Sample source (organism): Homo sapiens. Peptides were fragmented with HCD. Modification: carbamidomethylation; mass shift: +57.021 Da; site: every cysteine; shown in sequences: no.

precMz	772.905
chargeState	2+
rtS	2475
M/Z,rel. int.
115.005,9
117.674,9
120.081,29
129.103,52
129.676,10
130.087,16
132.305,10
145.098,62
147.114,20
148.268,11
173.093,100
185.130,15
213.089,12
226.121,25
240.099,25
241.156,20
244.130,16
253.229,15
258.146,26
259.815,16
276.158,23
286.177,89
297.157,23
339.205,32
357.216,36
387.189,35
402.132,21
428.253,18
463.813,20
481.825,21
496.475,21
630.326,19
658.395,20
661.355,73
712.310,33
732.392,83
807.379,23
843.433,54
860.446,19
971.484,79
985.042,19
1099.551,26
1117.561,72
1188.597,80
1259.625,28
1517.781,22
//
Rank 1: TALAAQ(deam)QQAAGKEEK
Estimated probability: 95%
PTMs: deamidation on Q6 | Chemical formula: C64H109N19O25 | Calculated mass: 1543.7842 Da | Backbone bonds with an ion: 9 of 14 | Taxon: Homo sapiens | Measured neutral mass: 1543.795 Da
Peak labels:
m/z 129.10: y1-H2O
m/z 130.09: y1-NH3
m/z 145.10: a2
m/z 147.11: y1
m/z 173.09: b2
m/z 185.13: int(AL)
m/z 258.15: y2-H2O
m/z 276.16: y2
m/z 286.18: b3
m/z 339.21: b4-H2O
m/z 357.22: b4
m/z 387.19: y3-H2O
m/z 428.25: b5
m/z 630.33: y12²⁺
m/z 661.36: y6
m/z 732.39: y7
m/z 843.43: y8-NH3
m/z 860.45: y8
m/z 971.48: y9-NH3
m/z 1099.55: y10-H2O
m/z 1117.56: y10
m/z 1188.60: y11
m/z 1259.63: y12